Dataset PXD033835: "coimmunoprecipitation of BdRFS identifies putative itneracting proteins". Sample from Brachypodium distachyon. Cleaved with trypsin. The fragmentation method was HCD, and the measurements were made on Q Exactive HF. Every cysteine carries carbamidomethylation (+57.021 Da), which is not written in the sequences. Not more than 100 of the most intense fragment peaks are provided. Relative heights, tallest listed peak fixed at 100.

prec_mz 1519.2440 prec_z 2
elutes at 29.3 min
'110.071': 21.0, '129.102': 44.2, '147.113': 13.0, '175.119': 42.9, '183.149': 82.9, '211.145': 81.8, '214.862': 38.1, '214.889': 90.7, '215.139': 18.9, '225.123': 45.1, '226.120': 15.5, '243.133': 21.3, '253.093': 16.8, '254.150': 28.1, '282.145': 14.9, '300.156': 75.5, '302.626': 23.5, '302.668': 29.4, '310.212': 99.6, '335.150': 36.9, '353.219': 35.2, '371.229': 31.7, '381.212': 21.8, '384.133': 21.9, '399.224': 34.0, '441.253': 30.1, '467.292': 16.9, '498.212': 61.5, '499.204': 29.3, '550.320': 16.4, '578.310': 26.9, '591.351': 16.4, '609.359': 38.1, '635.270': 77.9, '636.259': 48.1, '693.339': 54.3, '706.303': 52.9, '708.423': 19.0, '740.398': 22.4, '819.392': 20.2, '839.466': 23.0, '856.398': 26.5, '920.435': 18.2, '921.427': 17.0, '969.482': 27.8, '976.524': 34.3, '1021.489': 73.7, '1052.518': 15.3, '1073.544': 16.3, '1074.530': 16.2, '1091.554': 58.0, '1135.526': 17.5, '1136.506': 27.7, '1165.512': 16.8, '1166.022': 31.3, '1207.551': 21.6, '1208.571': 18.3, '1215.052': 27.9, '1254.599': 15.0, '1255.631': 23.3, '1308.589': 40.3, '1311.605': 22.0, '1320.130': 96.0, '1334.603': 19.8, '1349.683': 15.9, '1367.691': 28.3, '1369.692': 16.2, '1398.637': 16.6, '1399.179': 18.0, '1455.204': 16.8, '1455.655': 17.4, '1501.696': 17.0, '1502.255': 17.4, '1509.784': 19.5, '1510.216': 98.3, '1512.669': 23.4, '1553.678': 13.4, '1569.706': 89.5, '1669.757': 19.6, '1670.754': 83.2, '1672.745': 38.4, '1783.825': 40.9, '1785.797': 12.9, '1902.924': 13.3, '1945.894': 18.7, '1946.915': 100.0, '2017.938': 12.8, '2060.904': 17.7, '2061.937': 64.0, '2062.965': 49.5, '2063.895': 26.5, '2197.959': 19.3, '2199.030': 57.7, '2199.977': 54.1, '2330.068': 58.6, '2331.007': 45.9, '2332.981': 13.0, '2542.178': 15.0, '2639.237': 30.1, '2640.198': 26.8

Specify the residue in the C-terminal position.
Arginine, R.

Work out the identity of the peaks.
1946.92,y17+
310.21,internal VPI
1510.22,parent-H2O++
1320.13,y23++
1569.71,y14+
1670.75,y15+
183.15,internal PI-CO
211.15,internal PI
635.27,y4+
300.16,b3+
1021.49,y8+
2061.94,y18+
498.21,y3+
2330.07,y20+
1091.55,b10+
2199.03,y19+
693.34,internal PIVMHD
706.30,y5+
225.12,b2-H2O+
175.12,y1+
1783.83,y16+
1308.59,y11+
609.36,b6+
335.15,y2+
976.52,b9+
399.22,b4+
371.23,a4+
1166.02,y20++ isotope
441.25,internal PIVM
2639.24,y23+
1367.69,b12+
254.15,internal GVP
1215.05,y21++
1136.51,y9+
578.31,internal PIVMH
1512.67,y13+
839.47,b8+
1311.61,y23-NH3++
384.13,internal MHD
381.21,b4-H2O+
1207.55,y10+
243.13,b2+
110.07,H immonium
819.39,y6+
708.42,b7+
215.14,a2+
920.44,y7+
1455.66,y12+
253.09,internal HD
1165.51,y20++
591.35,b6-H2O+
1073.54,b10-H2O+
1349.68,b12-H2O+
2542.18,y22+
1254.60,b11+
282.15,b3-H2O+

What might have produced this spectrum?
ELGVPIVMHDYLTGGFTAN[Deamidated]TTLAHYCR
Certainty: 0.95

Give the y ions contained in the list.
y1, y2, y3, y4, y5, y6, y7, y8, y9, y10, y11, y12, y13, y14, y15, y16, y17, y18, y19, y20, y21, y22 and y23.

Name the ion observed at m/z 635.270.
The annotation at m/z 635.270 is y4+, which stands for the last 4 residues (HYCR), charge 1+.

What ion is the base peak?
Ion y17+ is the peak at m/z 1946.915: the last 17 residues (YLTGGFTANTTLAHYCR), charge 1+.